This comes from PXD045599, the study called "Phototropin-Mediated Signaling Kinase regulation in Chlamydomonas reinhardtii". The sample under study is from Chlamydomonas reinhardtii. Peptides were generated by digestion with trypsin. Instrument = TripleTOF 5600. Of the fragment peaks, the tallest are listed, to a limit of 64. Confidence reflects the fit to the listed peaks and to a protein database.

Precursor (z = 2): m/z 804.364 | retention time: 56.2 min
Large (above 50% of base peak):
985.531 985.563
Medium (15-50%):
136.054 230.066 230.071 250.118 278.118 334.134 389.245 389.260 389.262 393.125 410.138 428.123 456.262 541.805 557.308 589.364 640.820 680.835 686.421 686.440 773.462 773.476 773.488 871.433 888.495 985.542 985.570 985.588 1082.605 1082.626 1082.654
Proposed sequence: NDES(ph)PPDSPTVLTR
Est. probability: 0.99
Not ruled out: none found
PTMs: phosphorylation on S4; Formula: C63H103N18O29P; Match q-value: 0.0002; Measured neutral mass: 1606.713 Da; Stretches of unproven order: N1-S4, T10-V11, L12-R14
Interpreted peaks: 389.245 y3, 589.364 y5, 686.421 y6, 773.462 y7, 888.495 y8, 985.531 y9, 1082.605 y10, 541.805 y10^2+, 640.820 y12-98^2+